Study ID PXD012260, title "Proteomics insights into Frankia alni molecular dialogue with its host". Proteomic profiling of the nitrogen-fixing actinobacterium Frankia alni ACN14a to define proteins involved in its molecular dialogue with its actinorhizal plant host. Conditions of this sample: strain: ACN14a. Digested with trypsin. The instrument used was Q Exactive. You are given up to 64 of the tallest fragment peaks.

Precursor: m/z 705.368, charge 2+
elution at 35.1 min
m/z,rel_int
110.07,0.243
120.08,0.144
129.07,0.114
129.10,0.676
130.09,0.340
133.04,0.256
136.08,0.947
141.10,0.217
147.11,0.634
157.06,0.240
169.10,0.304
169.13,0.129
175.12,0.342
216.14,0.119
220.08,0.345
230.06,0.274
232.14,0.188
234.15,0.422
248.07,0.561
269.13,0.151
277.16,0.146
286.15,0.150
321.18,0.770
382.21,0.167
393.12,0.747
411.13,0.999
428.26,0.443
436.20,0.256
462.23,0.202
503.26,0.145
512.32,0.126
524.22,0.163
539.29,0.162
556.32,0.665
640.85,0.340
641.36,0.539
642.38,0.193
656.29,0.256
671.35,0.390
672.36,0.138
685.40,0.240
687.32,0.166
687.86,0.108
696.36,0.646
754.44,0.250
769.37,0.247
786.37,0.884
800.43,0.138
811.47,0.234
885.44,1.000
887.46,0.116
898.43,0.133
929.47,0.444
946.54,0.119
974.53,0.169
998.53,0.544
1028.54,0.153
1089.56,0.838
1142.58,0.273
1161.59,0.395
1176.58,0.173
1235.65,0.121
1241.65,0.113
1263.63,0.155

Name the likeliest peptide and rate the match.
ERILEIGYDSSK
Chance of being right: 0.99

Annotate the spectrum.
129.10  y1-H2O
130.09  y1-NH3
136.08  immonium Y
147.11  y1
216.14  y2-H2O
234.15  y2
269.13  b2-NH3
286.15  b2
321.18  y3
382.21  b3-NH3
436.20  y4
512.32  b4
640.85  y11(2+)
641.36  b5
656.29  y6
696.36  parent-H2O(2+)
754.44  b6
769.37  y7
811.47  b7
898.43  y8
946.54  a8
974.53  b8
1089.56  b9
1176.58  b10
1263.63  b11
Probable co-eluting peptide: C(cam)SYLVDDQPVGR (2+), giving y1 175.12, y2 232.14, b2 248.07, b3 411.13, y4 428.26, b4 524.22, y5 556.32, y6 671.35, y7 786.37, y8 885.44, y9 998.53, y10 1161.59